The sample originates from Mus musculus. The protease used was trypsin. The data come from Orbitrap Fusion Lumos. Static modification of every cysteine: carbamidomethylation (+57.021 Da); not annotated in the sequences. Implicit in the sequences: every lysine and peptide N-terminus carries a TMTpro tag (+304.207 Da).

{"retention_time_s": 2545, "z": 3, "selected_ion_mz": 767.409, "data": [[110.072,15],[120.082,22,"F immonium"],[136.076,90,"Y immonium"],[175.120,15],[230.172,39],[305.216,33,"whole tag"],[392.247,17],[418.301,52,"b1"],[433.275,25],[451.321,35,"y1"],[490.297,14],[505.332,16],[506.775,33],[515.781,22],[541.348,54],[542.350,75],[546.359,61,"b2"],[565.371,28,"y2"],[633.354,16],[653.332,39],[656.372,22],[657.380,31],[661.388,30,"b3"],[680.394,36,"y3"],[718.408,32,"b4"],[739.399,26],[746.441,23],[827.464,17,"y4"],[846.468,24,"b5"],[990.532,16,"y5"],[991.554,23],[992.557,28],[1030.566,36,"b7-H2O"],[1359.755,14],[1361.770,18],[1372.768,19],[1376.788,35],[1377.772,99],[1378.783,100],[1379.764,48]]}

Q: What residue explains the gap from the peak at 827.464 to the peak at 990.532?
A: For a gap of 163.068, the match is tyrosine (Y), with residue mass 163.063.

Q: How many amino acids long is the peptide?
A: 14 residues in total.

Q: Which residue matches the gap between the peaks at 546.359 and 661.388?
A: Difference 115.029, in line with aspartate (D) (residue mass 115.027).

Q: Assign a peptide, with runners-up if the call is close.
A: IQDGQTTYVYFDNK [0.99]

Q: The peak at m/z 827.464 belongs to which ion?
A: m/z 827.464 represents y4, namely the last 4 residues (FDNK), charge 1+.

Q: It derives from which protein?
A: Junctional adhesion molecule C (Jam3, Q9D8B7), residues 70 to 83.

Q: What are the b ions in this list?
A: b1, b2, b3, b4 and b5.